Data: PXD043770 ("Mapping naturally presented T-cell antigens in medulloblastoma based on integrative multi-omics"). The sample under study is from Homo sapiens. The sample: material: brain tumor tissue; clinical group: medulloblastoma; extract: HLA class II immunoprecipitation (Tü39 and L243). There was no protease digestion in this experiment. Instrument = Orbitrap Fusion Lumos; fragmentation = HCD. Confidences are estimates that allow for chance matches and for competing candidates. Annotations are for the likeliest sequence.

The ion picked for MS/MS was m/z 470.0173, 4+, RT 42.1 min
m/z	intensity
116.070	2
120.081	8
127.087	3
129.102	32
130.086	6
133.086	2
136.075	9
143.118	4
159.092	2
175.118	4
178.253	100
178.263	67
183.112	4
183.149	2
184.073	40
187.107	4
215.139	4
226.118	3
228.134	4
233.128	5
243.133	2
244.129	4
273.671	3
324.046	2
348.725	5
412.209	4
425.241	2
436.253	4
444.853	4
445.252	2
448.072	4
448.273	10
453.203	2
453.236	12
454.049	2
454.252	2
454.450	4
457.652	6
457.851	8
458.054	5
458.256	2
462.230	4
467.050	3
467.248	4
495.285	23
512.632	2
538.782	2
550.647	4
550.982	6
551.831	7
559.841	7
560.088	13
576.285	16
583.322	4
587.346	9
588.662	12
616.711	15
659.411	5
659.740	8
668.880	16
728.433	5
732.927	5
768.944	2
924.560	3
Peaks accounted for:
175.12 → y1
495.29 → y9^2
551.83 → y10^2
587.35 → y11^2
668.88 → y12^2
732.93 → y13^2
512.63 → y14^3
550.65 → y15^3
588.66 → y16^3
228.13 → b2
136.08 → imm Y
550.98 → y15^3 13C
Candidate sequences: {"LNNAKYAISMARKIGAR": 0.99}
PTMs: none; Chemical formula: C81H141N27O22S; Calculated mass: 1876.0465 Da; Source protein: Plastin-2 (LCP1, P13796); Residues: 580-596; Stretches of unproven order: S9-A16